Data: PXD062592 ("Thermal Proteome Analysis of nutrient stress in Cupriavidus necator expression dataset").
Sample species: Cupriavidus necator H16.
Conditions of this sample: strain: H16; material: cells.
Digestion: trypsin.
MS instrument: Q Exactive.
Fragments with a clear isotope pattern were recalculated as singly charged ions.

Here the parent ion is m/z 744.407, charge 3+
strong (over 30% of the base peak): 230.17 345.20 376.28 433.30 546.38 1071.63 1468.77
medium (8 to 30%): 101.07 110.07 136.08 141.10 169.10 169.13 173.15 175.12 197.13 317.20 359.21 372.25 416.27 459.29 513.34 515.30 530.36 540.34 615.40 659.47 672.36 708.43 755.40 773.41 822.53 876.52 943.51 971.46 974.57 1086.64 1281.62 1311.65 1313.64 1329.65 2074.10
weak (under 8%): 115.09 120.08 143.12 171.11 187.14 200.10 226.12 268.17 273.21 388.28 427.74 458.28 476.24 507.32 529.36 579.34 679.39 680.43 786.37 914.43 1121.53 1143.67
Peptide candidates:
1) TIGRDDQQGPAAAQYIIGK[TMT6plex], probability 0.99
PTMs: a TMT 6/10/11-plex tag on K19
Calculated monoisotopic mass: 2230.1909 Da
Backbone bonds with an ion: 9 of 18
Protein: ABC-type transporter, periplasmic component: HAAT family (livK1, Q0K8G3)
Location: 142-160
Protein's organism: Cupriavidus necator
Measured neutral mass: 2230.199 Da
Peaks accounted for: 101.07 is imm. Q; 136.08 is imm. Y; 187.14 is a_2; 197.13 is b_2-H2O; 226.12 is internal GPA; 230.17 is whole tag; 376.28 is y_1; 416.27 is y_2-NH3; 433.30 is y_2; 529.36 is y_3-NH3; 546.38 is y_3; 659.47 is y_4; 786.37 is b_7; 822.53 is y_5; 914.43 is b_8; 971.46 is b_9; 1121.53 is b_11-H2O; 1281.62 is b_13